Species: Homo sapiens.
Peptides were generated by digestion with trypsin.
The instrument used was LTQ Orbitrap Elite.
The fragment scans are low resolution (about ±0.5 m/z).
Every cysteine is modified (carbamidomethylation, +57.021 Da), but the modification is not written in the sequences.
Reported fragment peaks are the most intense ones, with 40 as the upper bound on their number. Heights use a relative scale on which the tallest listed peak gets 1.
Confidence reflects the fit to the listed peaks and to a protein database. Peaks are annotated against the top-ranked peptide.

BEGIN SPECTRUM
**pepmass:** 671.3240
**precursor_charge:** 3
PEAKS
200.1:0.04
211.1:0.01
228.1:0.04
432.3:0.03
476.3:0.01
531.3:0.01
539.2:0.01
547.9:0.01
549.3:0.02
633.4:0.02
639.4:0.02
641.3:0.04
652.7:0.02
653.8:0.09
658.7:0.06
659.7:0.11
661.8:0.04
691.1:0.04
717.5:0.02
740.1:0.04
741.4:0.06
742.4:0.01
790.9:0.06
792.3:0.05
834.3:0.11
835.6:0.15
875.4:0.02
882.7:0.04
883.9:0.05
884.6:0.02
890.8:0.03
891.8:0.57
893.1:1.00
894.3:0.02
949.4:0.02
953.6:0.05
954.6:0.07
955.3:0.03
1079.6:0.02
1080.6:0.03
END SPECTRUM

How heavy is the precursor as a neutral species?
First m/z − 1.00728, then × 3: 2010.950 Da.

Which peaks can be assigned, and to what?
- y8^2+, 549.3
- y10^2+, 641.3
- y11^2+, 691.1
- y12^2+, 741.4
- y14^2+, 835.6
- y15^2+, 893.1
- b2, 228.1
- b5, 531.3
- y15-H2O^2+, 883.9
- a2, 200.1

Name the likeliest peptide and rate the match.
NLDSTTVAIHDEEIYCK[Label:2H(4)] (confident, 99%)

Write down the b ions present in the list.
b2 and b5.

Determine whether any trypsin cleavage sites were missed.
None.

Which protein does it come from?
Cysteine and glycine-rich protein 2 (CSRP2, Q16527), residues 43 to 59.